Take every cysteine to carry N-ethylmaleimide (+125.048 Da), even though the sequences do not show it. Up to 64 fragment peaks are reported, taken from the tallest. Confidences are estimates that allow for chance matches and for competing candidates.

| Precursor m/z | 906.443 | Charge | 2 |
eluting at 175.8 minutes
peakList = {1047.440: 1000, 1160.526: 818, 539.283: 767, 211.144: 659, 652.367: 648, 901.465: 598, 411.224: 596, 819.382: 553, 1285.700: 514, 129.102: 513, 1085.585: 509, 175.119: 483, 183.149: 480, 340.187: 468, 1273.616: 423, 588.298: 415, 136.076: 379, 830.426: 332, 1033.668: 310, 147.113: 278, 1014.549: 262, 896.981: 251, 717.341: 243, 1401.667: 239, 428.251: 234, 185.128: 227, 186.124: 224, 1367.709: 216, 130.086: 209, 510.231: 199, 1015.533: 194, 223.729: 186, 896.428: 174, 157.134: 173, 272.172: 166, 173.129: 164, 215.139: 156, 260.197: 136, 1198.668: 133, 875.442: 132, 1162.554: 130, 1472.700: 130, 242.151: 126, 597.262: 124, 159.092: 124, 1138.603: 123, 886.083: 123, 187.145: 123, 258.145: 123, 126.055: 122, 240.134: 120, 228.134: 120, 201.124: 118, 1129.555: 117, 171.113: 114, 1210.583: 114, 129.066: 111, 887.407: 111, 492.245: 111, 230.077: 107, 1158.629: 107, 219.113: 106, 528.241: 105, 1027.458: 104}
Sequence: [+26.0157]-LAEAQLLCPTESTER, 90%
Calculated mass: 1810.8771 Da
Explained intensity: 43%
Bonds covered: 9 of 14
Residues whose order the peaks leave open: L1-A2, P9-E11, S12-E14
Ions assigned: y8 (1047.44); y9 (1160.53); b5 (539.28); b2 (211.14); b6 (652.37); b4 (411.22); y7 (819.38); y1 (175.12); a2 (183.15); b3 (340.19); y10 (1273.62); y11 (1401.67); y12 (1472.70); int. QL (242.15); y4 (492.25)

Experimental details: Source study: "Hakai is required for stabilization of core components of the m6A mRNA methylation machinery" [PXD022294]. Sampled organism(s): Drosophila melanogaster. Digestion of the proteins employed trypsin. Mass spectrometer Q Exactive Plus, fragmentation HCD.